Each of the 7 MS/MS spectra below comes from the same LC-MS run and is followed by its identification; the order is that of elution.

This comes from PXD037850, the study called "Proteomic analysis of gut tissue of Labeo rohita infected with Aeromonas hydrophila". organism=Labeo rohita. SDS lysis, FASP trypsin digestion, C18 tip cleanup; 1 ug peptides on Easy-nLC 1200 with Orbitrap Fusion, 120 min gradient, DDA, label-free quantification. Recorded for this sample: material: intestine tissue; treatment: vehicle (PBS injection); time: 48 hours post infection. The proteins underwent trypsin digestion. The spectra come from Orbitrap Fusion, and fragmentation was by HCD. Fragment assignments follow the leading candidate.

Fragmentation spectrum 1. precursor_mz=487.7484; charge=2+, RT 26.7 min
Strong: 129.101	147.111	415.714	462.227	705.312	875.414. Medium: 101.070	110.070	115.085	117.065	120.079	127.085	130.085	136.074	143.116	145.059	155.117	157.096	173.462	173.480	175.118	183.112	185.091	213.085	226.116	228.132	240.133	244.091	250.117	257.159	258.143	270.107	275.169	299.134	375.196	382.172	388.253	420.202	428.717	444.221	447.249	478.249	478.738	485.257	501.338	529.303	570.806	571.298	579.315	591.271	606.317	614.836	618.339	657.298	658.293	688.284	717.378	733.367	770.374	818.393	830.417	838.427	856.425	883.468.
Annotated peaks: 129.10 [a2]; 705.31 [y6]; 875.41 [y8]; 462.23 [y4]; 591.27 [y5]; 175.12 [y1]; 818.39 [y7]; 688.28 [y6-NH3]; 157.10 [b2]; 375.20 [y3]; 444.22 [y4-H2O]; 478.74 [parent-H2O^2]
ID: VGINESAER
Reliability: 0.99
Elemental formula: C39H67N13O16; Precursor error: -0.6 ppm; Backbone bonds with an ion: 7 of 8

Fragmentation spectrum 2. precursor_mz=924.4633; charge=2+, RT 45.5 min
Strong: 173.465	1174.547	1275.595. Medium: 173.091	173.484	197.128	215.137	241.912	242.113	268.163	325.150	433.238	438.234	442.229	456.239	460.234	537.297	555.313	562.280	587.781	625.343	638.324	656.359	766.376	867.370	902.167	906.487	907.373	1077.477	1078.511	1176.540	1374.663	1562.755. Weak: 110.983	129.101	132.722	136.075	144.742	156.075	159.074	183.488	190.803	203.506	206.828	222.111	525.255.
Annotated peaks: 1174.55 [y11]; 1275.60 [y12]; 1374.66 [y13]; 562.28 [y5]; 268.16 [b3-H2O]; 555.31 [b6-H2O]; 215.14 [b2]; 456.24 [b5-H2O]; 197.13 [b2-H2O]; 587.78 [y11^2]; 656.36 [b7-H2O]; 1562.76 [y15]; 433.24 [y4]; 173.09 [internal TA]; 159.07 [internal AS]; 129.10 [y1-H2O]
ID: LTASTVTPTGEEVETGQK
Reliability: 0.90
Elemental formula: C77H130N20O32; Precursor error: -2.1 ppm; Backbone bonds with an ion: 7 of 17

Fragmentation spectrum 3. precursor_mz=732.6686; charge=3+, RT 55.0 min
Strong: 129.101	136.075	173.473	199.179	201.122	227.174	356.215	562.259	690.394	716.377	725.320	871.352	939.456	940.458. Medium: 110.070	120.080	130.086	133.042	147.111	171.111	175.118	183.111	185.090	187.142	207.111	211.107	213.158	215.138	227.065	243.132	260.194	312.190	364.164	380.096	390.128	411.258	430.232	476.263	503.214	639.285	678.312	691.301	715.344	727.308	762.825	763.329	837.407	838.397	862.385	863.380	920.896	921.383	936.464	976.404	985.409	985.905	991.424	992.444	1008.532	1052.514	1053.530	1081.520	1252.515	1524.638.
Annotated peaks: 199.18 [a2]; 129.10 [y1-H2O]; 227.17 [b2]; 562.26 [y5]; 871.35 [y16^2]; 136.08 [imm Y]; 356.22 [b3]; 725.32 [y6]; 763.33 [y14^2 13C]; 762.83 [y14^2]; 920.90 [y17^2]; 147.11 [y1]; 985.91 [y18^2 13C]; 991.42 [y8]; 133.04 [imm C(cam)]; 985.41 [y18^2]; 364.16 [y3]; 1524.64 [y14]; 120.08 [imm F]; 863.38 [y7 13C]; 1252.52 [y10]; 862.39 [y7]; 110.07 [imm H]; 976.40 [y18-H2O^2]; 130.09 [y1-NH3]
ID: ILEVGC(cam)GSGANFEHYPTGC(cam)K
Reliability: 0.99
Elemental formula: C94H142N26O31S2; Precursor error: +2.9 ppm; Backbone bonds with an ion: 11 of 19

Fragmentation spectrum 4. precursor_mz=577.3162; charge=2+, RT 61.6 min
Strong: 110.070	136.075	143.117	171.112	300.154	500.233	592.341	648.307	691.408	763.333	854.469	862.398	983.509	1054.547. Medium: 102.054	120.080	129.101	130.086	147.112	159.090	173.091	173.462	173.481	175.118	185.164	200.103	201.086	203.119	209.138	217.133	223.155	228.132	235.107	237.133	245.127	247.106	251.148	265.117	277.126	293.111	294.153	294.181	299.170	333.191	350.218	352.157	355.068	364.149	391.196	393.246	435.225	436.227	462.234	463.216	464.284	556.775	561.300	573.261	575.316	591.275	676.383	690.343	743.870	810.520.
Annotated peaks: 171.11 [b2]; 143.12 [a2]; 854.47 [y7]; 983.51 [y8]; 1054.55 [y9]; 691.41 [y6]; 136.08 [imm Y]; 592.34 [y5]; 300.15 [b3]; 120.08 [imm F]; 464.28 [y4]; 129.10 [y1-H2O]; 294.18 [y2]; 147.11 [y1]; 299.17 [internal VQA]; 393.25 [y3]; 575.32 [y5-NH3]; 265.12 [internal EY-CO]; 201.09 [internal AE]; 364.15 [internal AEY]; 462.23 [internal YVQA]; 391.20 [internal YVQ]; 228.13 [internal VQ]; 102.05 [imm E]; 463.22 [b4]; 293.11 [internal EY]; 173.09 [internal AE-CO]; 690.34 [b6]; 130.09 [y1-NH3]; 200.10 [internal QA]
ID: VAEYVQAVFK
Reliability: 0.99
Elemental formula: C55H84N12O15; Precursor error: -0.1 ppm; Backbone bonds with an ion: 9 of 9

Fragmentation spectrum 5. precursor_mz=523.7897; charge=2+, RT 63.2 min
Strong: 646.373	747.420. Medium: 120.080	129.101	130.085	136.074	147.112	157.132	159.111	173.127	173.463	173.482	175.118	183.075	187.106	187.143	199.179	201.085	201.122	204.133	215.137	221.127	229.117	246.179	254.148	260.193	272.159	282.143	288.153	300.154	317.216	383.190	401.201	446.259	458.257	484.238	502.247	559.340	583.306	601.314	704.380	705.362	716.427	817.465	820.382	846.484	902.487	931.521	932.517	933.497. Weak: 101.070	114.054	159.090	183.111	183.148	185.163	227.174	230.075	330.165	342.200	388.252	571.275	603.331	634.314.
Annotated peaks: 747.42 [y7]; 646.37 [y6]; 159.11 [internal SV-CO]; 282.14 [b3-H2O]; 201.12 [internal VT]; 201.09 [b2]; 317.22 [y3]; 147.11 [y1]; 173.13 [internal VT-CO]; 401.20 [b4]; 129.10 [y1-H2O]; 559.34 [y5]; 446.26 [y4]; 846.48 [y8]; 187.11 [internal SV]; 300.15 [b3]; 272.16 [a3]; 183.08 [b2-H2O]; 130.09 [y1-NH3]; 458.26 [y9-H2O^2]; 583.31 [b6-H2O]; 383.19 [b4-H2O]; 246.18 [y2]; 601.31 [b6]; 288.15 [internal SVT]; 183.11 [internal VT-H2O]; 114.05 [b1]; 330.17 [internal SIE]
ID: (ac)-ASVTSIEAVK
Reliability: 0.99
Elemental formula: C45H79N11O17; Precursor error: -0.7 ppm; Backbone bonds with an ion: 9 of 9

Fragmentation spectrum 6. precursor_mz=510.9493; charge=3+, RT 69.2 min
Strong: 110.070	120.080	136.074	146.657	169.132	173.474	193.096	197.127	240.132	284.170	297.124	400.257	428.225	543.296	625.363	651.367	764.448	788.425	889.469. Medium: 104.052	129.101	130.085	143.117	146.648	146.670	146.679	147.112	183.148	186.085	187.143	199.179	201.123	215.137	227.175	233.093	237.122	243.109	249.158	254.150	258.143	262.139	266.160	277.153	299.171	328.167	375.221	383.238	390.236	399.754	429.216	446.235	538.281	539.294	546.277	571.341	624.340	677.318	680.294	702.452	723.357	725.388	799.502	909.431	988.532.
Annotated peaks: 136.07 [imm Y]; 120.08 [imm F]; 889.47 [y7]; 428.23 [b4-H2O]; 284.17 [y2]; 543.30 [b5]; 625.36 [y5]; 110.07 [imm H]; 788.43 [y6]; 147.11 [y1]; 446.24 [b4]; 129.10 [y1-H2O]; 266.16 [y2-H2O]; 299.17 [b3]; 429.22 [b4-NH3]; 130.09 [y1-NH3]; 988.53 [y8]; 383.24 [y3]; 725.39 [b7-H2O]; 186.09 [b2]; 624.34 [b6-H2O]
ID: QGIFPVTYIEVHK
Reliability: 0.99
Elemental formula: C73H111N17O19; Precursor error: +1.2 ppm; Backbone bonds with an ion: 10 of 12
Probable second peptide in the scan: GSLILYLDK, charge 2, m/z 511.30; its peaks: 258.14 [b3]; 262.14 [y2]; 375.22 [y3]; 538.28 [y4]; 651.37 [y5]; 764.45 [y6]

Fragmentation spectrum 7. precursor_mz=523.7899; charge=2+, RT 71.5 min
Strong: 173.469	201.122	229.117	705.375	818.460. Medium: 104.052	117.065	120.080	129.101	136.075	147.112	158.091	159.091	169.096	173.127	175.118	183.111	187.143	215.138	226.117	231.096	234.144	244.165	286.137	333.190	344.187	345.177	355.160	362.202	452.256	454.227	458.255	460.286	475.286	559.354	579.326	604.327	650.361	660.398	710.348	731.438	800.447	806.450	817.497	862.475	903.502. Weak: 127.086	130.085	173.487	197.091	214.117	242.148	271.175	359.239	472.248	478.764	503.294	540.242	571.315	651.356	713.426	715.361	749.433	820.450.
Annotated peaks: 201.12 [a2]; 705.38 [y6]; 229.12 [b2]; 818.46 [y7]; 604.33 [y5]; 458.26 [y4-NH3]; 475.29 [y4]; 129.10 [y1-H2O]; 147.11 [y1]; 344.19 [y3-H2O]; 215.14 [internal LT]; 234.14 [y2]; 187.14 [internal LT-CO]; 800.45 [y7-H2O]; 362.20 [y3]; 231.10 [internal TE]; 345.18 [y3-NH3]; 130.09 [y1-NH3]; 242.15 [internal LQ]
ID: DLLTELQSK
Reliability: 0.99
Elemental formula: C45H79N11O17; Precursor error: -0.3 ppm; Backbone bonds with an ion: 7 of 8